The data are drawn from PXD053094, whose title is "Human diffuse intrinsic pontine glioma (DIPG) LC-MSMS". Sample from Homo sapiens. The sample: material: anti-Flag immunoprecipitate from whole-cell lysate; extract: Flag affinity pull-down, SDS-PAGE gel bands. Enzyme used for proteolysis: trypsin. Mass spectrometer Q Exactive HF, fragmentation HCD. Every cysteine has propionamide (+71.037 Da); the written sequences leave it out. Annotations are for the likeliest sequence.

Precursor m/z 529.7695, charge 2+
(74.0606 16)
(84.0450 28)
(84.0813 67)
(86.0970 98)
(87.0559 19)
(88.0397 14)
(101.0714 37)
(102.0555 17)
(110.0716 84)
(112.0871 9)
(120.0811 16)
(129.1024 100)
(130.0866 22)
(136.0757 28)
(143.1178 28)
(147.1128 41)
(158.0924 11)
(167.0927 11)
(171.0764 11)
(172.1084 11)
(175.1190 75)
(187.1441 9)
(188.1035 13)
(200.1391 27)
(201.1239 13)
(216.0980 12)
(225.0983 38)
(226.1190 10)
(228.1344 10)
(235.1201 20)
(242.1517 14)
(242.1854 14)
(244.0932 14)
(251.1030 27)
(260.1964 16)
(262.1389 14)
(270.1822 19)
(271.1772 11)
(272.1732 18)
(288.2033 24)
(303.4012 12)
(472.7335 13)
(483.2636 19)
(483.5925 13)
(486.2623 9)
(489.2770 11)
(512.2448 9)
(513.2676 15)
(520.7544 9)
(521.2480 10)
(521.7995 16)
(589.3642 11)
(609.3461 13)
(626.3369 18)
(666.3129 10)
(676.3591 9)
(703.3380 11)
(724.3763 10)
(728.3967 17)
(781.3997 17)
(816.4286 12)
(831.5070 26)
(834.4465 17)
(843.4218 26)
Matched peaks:
147.1128	y1 +K
262.1389	y2 +D
834.4465	y7
486.2623	y8++ +H
225.0983	b2 +SH
129.1024	y1-H2O
130.0866	y1-NH3
816.4286	y7-H2O
666.3129	b6-H2O
520.7544	prec-H2O++
521.2480	prec-NH3++
84.0450	imm(Q-NH3)
84.0813	imm(K-NH3)
86.0970	imm(L/I)
88.0397	imm(D)
101.0714	imm(Q)
110.0716	imm(H)
Peptide: SHMQSIIDK
Posterior probability: 99%
Elemental formula: C44H75N13O15S | Calculated monoisotopic mass: 1057.5226 Da | Bonds covered: 4 of 8 | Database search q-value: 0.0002 | Measured neutral mass: 1057.524 Da | Order not shown by the fragments: M3-I7